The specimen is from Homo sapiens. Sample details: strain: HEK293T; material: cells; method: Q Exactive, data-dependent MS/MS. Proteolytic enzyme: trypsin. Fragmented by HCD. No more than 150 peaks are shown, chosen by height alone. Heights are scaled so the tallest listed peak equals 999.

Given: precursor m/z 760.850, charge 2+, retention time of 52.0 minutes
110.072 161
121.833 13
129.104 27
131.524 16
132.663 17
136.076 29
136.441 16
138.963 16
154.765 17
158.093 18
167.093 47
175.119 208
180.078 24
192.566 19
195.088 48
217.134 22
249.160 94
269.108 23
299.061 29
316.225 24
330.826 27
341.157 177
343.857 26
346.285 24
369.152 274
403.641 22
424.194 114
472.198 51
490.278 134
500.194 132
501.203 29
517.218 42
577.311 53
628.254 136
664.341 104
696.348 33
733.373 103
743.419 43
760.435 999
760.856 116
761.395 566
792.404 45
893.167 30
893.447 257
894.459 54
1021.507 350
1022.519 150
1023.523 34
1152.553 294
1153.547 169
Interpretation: SSGHMQTQSSPFAR 99%
Calculated mass: 1519.6838 Da | Organism: Homo sapiens | Precursor neutral mass: 1519.685 Da
Fragment annotation: 110.072 is imm(H), 158.093 is y1-NH3, 167.093 is GH-CO internal, 175.119 is y1, 195.088 is GH internal, 269.108 is HM internal, 341.157 is a4, 369.152 is b4, 472.198 is a5, 490.278 is y4, 500.194 is b5, 577.311 is y5, 628.254 is b6, 664.341 is y6, 760.856 is parent^2, 792.404 is y7, 893.447 is y8, 1021.507 is y9, 1152.553 is y10, 1153.547 is y10 13C